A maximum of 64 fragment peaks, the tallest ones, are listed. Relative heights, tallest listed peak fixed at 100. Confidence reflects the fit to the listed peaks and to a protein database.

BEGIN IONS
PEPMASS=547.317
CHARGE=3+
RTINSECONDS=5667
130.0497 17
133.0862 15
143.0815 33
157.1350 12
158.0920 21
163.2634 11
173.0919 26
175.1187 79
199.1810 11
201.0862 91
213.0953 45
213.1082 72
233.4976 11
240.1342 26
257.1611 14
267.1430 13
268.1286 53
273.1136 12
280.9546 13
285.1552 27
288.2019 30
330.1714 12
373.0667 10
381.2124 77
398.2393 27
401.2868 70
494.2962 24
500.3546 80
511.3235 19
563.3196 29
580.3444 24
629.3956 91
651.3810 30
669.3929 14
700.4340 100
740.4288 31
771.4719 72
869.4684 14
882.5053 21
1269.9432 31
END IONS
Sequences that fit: {"[+57.0215]-QVLLSAAEAAEVILR": 0.35, "anything else": 0.65}
Interpreted peaks: 143.0815 [int AA], 158.0920 [a1], 173.0919 [int AE-CO], 175.1187 [y1], 201.0862 [int AE], 257.1611 [a2], 267.1430 [b2-H2O], 268.1286 [b2-NH3], 285.1552 [b2], 288.2019 [y2], 381.2124 [b3-NH3], 398.2393 [b3], 401.2868 [y3], 494.2962 [b4-NH3], 500.3546 [y4], 511.3235 [b4], 580.3444 [b5-H2O], 629.3956 [y5], 651.3810 [b6-H2O], 669.3929 [b6], 700.4340 [y6], 740.4288 [b7], 771.4719 [y7], 869.4684 [b8], 882.5053 [y8-H2O]

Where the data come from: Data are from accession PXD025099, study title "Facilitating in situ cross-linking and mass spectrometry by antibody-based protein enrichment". Source organism: Homo sapiens. Digestion was done with trypsin. Instrument = Q Exactive HF; fragmentation = HCD.